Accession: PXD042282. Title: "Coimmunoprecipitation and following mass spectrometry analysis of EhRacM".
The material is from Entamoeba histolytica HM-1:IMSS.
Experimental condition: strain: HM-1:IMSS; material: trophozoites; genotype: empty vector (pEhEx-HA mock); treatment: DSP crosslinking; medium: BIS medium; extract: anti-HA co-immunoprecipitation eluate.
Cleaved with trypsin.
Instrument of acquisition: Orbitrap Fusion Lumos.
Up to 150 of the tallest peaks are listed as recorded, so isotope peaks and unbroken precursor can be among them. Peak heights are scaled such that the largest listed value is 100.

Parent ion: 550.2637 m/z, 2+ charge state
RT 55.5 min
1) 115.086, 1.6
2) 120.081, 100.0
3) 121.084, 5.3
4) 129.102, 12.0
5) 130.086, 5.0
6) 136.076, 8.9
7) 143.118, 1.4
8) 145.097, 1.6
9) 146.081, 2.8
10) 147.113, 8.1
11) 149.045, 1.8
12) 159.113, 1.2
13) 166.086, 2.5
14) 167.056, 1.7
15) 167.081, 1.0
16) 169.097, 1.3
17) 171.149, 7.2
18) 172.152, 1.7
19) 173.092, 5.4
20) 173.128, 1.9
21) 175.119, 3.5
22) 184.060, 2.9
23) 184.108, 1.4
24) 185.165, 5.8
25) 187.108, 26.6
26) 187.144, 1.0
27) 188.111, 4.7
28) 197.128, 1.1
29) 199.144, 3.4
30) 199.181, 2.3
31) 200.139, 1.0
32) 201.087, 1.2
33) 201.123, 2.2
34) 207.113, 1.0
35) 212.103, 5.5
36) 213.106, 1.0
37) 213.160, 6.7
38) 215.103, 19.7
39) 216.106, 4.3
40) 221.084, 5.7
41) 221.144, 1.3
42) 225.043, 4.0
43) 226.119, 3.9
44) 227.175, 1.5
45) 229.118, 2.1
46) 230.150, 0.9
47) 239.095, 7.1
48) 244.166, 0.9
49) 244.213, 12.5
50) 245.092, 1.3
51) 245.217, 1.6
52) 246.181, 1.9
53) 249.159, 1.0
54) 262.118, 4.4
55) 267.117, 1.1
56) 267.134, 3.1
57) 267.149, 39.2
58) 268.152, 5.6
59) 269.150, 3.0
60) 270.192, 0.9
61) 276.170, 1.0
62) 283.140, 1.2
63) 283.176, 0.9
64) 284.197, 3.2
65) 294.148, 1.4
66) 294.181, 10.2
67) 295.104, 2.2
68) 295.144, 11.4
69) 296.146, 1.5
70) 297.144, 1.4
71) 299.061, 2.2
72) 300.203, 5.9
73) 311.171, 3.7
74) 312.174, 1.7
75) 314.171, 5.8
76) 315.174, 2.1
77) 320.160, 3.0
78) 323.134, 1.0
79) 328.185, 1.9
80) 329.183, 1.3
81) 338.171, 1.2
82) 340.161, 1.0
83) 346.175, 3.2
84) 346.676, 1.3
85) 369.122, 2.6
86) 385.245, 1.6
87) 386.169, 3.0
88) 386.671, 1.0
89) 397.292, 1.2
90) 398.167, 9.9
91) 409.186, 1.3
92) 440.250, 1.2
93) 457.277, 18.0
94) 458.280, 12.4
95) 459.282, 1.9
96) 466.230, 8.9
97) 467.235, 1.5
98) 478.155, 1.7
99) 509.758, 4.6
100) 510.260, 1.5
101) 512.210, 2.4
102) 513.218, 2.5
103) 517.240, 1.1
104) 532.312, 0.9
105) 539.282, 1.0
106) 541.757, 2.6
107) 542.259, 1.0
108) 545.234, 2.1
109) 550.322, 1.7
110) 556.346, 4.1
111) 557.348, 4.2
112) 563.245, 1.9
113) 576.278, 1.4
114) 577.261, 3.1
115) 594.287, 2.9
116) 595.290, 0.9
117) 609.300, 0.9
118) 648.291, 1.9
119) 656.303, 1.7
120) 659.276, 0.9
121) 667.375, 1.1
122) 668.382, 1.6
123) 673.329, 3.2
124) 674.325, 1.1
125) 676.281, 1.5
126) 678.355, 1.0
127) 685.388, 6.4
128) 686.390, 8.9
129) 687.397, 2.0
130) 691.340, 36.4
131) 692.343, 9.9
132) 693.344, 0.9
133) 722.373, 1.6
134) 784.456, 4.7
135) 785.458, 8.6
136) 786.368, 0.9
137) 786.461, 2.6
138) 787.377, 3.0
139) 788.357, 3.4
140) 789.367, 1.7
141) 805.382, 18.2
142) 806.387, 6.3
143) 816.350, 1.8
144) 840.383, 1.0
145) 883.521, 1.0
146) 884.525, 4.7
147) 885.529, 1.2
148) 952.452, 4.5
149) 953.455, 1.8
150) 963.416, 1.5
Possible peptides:
* FFNPQGDFK, firm
Error: -0.5 ppm; Intensity explained: 49%; Bond coverage: 7 of 8; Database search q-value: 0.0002; Species: Entamoeba histolytica; Order not fixed by the main ion series: G6-D7
Explained peaks: 120.081 F immonium, 121.084 F immonium isotope, 129.102 y1-H2O+, 130.086 y1-NH3+, 147.113 y1+, 184.108 int. NP-CO, 212.103 int. NP, 213.106 int. NP isotope, 226.119 int. PQ, 262.118 int. FN, 267.149 a2+, 268.152 a2+ isotope, 276.170 y2-H2O+, 283.140 int. PQG, 294.181 y2+, 295.144 b2+, 296.146 b2+ isotope, 340.161 int. NPQ, 346.175 y6++, 346.676 y6++ isotope, 398.167 int. PQGD, 409.186 b3+, 466.230 y4+, 467.235 y4+ isotope, 545.234 int. PQGDF, 576.278 y5-H2O+, 577.261 y5-NH3+, 594.287 y5+, 595.290 y5+ isotope, 673.329 y6-H2O+, 691.340 y6+, 692.343 y6+ isotope, 693.344 y6+ 2nd isotope, 787.377 y7-H2O+, 788.357 y7-NH3+, 789.367 y7-NH3+ isotope, 805.382 y7+, 806.387 y7+ isotope, 952.452 y8+, 953.455 y8+ isotope
Apparently also in the isolation window: DVVVEVPNVK [z=2] - 215.103 b2+, 246.181 y2+, 314.171 b3+, 457.277 y4+, 556.346 y5+, 685.388 y6+, 784.456 y7+, 883.521 y8+